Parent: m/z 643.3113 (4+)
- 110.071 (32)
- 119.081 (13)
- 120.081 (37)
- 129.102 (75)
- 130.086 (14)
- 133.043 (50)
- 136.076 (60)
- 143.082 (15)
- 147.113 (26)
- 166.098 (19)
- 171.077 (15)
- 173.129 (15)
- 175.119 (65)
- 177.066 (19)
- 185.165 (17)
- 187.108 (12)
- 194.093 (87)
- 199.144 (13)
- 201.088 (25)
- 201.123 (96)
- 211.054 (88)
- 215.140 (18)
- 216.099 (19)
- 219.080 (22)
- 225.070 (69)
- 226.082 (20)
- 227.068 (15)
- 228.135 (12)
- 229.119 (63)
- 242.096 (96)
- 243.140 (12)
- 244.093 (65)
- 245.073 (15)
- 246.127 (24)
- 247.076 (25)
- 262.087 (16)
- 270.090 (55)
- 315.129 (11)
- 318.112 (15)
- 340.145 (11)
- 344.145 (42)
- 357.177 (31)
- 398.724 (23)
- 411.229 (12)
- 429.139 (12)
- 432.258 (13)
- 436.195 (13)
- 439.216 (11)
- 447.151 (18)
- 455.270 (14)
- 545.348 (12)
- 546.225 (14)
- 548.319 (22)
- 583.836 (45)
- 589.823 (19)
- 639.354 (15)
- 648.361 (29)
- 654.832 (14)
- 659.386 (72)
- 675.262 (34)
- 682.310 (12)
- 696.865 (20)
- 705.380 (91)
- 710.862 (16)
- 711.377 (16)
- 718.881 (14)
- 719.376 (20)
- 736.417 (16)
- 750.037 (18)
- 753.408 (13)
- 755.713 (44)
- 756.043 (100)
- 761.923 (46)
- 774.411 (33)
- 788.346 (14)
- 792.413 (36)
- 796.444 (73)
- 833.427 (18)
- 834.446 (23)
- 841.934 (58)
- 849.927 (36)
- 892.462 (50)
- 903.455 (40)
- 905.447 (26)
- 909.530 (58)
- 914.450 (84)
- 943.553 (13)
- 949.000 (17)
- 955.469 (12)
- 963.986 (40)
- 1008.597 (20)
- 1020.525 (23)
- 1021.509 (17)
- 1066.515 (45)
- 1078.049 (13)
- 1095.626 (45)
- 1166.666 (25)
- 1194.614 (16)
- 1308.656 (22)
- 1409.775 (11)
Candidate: not identified
Neutral mass: 2569.216 Da

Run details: The sample was sourced from Homo sapiens. Cells grown 72 h, crosslinked with DTBP, lysed in RIPA, cell bodies washed off, adhesion complexes scraped, acetone-precipitated, in-gel trypsin digested; nanoLC-MS/MS (UltiMate 3000, Q Exactive HF, 60 min gradient), Mascot/Scaffold spectral counting. Sample details: material: integrin adhesion complexes from keratinocytes; time: 72 h culture; extract: DTBP-crosslinked integrin adhesion complex isolation, in-gel trypsin digestion. For digestion, trypsin was used. Instrument: Q Exactive HF.